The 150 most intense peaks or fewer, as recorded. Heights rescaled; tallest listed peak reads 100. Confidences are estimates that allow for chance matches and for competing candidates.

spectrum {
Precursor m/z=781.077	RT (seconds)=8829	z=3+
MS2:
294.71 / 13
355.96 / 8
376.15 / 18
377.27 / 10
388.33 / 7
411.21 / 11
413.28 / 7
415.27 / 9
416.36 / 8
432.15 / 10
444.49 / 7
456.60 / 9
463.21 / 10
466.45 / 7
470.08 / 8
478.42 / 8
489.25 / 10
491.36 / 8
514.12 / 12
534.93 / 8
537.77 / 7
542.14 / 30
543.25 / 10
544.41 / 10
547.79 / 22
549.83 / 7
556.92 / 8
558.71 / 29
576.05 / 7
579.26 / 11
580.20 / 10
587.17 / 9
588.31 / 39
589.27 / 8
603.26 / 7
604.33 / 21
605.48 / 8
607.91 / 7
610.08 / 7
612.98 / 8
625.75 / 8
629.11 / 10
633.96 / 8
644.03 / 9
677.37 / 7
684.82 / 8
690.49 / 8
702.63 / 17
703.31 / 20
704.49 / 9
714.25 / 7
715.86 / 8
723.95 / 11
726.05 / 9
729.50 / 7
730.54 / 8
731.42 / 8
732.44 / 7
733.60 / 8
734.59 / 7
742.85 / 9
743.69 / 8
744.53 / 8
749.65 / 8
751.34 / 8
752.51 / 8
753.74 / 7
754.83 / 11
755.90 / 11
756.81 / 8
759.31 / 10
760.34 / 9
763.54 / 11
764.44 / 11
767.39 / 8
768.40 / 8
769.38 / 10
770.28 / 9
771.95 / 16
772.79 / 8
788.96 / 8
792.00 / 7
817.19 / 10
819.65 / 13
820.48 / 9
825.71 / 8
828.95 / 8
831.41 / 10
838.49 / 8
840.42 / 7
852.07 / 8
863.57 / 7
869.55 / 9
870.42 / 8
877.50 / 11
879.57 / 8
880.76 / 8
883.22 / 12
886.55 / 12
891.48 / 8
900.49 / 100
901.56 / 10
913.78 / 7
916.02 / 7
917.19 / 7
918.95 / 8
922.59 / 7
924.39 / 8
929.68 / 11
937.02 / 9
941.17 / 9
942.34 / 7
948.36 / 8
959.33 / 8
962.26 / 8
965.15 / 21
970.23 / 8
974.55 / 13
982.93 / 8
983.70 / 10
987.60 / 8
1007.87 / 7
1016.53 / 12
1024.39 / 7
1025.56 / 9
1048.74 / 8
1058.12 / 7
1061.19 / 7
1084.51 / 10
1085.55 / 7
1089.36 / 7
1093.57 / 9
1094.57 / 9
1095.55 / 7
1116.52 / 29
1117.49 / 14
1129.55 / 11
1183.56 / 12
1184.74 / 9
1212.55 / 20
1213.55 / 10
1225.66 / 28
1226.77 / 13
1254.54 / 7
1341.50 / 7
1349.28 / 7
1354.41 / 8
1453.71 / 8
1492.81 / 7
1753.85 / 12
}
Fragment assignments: y1 +K[TMT6plex] 376.15; y2 +D 491.36; y3 +P 588.31; y3++ 294.71; y4 +D 703.31; y6 +GA 831.41; y13++ 759.31; y16++ +GAG 852.07; y17++ +P 900.49; y18++ +E 965.15; b4 413.28; b5 +E 542.14; b8 +PGA 767.39; b11 +GLF 1084.51; b12 +V 1183.56; b13 +A 1254.54; b15 +QA 1453.71; b16++ +G 755.90; b19 +GAD 1753.85; b19++ 877.50; b21++ +PD 983.70; b21-H2O++ 974.55; b5 isotope 543.25; y3 isotope 589.27; y4 isotope 704.49; b11 isotope 1085.55; b12 isotope 1184.74
Interpretation: GLELEPGAGLFVAQAGGADPDK[TMT6plex]
Certainty: near certain
Alternatives: none in contention
Mods: a TMT 6/10/11-plex tag on K22 | Elemental formula: C101[13C]4H166N25[15N]O34 | Calculated mass: 2340.2164 Da | Source protein: Collagen alpha-1(XVIII) chain (COL18A1, P39060) | Protein positions: 609-630 | Measured neutral mass: 2340.209 Da | Stretches of unproven order: G1-L4, G7-A8, L10-F11, Q14-A15, G17-A18

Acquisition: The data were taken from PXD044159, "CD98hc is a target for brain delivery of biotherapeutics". Sample source (organism): Homo sapiens. Digestion of the proteins employed trypsin. Which instrument and fragmentation? Orbitrap Fusion and CID. Fragment m/z values are accurate only to about 0.5.